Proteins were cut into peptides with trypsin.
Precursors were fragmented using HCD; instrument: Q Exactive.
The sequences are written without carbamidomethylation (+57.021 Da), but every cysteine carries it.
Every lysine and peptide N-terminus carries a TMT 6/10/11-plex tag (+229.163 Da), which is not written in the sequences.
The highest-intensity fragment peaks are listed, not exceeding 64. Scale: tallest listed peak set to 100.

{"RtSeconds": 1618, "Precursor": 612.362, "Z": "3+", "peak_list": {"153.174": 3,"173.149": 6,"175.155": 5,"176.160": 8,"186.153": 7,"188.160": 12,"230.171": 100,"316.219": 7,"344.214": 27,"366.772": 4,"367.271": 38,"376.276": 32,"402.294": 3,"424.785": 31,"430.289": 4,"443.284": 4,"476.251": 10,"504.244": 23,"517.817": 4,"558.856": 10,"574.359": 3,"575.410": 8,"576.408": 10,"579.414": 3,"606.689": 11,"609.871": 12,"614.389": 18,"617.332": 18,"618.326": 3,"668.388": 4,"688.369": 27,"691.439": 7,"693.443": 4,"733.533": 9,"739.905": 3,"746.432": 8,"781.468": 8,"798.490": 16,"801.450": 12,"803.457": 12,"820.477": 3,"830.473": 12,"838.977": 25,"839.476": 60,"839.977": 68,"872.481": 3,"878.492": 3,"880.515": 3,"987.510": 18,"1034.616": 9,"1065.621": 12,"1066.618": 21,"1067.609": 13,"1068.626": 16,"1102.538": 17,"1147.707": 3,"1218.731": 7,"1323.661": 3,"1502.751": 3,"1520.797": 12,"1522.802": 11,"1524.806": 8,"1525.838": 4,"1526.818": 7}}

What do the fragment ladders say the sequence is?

Precursor m/z 612.362, charge 3+, neutral mass 1834.064 Da.

The y ions, taken from the C-terminus, build up from water plus a proton (19.018):
y1 376.276: +357.258 = K(+229.16)
y2 733.533: +357.257 = K(+229.16)
y? 1034.616: +301.083 = an open gap
y? 1147.707: +113.091 = L/I
y? 1218.731: +71.024 = A
How far from the last y ion to MH+? 616.34 = an open gap

b ladder, read from the N-terminal end, beginning with a proton (1.007):
b1 344.214: +343.207 = N with the terminal +229.16
b2 504.244: +160.030 = C(+57.02)
b3 617.332: +113.088 = L/I
b4 688.369: +71.037 = A
b5 801.450: +113.081 = L/I
b6 872.481: +71.031 = A
b7 987.510: +115.029 = D
b8 1102.538: +115.028 = D
From the last b ion to the whole peptide (MH+ - H2O): 714.52 = tentatively K(+229.16) + K(+229.16)

Peptide match NCLALADDKK; calc. mass 1834.059 Da. The masses do not tell L from I, so that choice is not read from the ladders.

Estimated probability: 99%
Matched peaks:
230.171	cleaved tag
316.219	a1
344.214	b1
367.271	y2²⁺
376.276	y1
424.785	y3²⁺
476.251	a2
504.244	b2
517.817	y5²⁺
574.359	y6²⁺
606.689	precursor-NH3³⁺
609.871	y7²⁺
617.332	b3
688.369	b4
733.533	y2
746.432	y9²⁺
801.450	b5
872.481	b6
987.510	b7
1034.616	y5
1102.538	b8
1147.707	y6
1218.731	y7